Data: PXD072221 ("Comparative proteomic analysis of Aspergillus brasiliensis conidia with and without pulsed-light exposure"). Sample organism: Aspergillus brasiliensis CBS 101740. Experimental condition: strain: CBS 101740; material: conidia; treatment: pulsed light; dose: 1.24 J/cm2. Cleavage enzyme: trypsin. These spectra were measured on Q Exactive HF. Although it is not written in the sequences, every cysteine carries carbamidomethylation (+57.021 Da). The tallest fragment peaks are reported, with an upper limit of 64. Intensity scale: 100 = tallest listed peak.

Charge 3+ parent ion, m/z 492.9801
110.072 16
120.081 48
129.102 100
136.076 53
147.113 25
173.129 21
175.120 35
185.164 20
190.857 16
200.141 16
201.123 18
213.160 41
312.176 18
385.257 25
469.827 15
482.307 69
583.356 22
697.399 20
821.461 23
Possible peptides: {"AKLVIIAANTPPLR": "very likely"}
Modified residues: none | Theoretical neutral mass: 1475.9188 Da | Precursor error: -0.2 ppm | Matched intensity: 35% | Cleavages seen: 6 of 13 | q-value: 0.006 | Precursor neutral mass: 1475.918 Da
Fragment ions: y1 175.120; b2 200.141; y3 385.257; y4 482.307; y5 583.356; y6 697.399; y8-H2O 821.461